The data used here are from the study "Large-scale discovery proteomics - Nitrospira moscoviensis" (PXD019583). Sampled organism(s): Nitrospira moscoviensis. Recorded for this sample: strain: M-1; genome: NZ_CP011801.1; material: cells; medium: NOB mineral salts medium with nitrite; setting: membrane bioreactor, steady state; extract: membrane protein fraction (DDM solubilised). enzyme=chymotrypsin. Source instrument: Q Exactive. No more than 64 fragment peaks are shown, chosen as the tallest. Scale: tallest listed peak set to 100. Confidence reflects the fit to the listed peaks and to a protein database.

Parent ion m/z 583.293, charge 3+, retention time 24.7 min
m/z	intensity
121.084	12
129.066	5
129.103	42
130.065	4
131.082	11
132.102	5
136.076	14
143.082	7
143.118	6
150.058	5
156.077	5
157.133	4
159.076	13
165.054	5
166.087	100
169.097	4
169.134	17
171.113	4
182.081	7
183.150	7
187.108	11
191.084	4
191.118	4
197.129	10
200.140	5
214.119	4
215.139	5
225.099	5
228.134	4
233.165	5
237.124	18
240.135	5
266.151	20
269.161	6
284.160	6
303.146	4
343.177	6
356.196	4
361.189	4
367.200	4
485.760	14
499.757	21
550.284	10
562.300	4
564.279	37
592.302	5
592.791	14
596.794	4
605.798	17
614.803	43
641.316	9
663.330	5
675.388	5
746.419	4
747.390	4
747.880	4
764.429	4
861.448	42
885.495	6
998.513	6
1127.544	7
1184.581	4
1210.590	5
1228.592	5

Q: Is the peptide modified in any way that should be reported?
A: No, there is none to report.

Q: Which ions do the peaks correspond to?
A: 166.087 is y1 +F, 237.124 is y2 +A, 562.300 is b4, 675.388 is b5 +L, 746.419 is b6 +A, 861.448 is b7 +D, 998.513 is b8 +H, 499.757 is b8²⁺, 1127.544 is b9 +E, 564.279 is b9²⁺, 1228.592 is b10 +T, 614.803 is b10²⁺, 663.330 is b11²⁺ +P, 303.146 is b2-NH3, 1210.590 is b10-H2O, 605.798 is b10-H2O²⁺, 131.082 is int. SA-CO, 159.076 is int. SA, 169.097 is int. VS-H2O, 169.134 is int. PV-CO, 187.108 is int. VS, 197.129 is int. PV, 266.151 is int. PVS-H2O, 284.160 is int. PVS, 136.076 is imm(Y)

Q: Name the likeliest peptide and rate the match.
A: YREILADHETPVSAF
Confidence: 99%
Also possible: none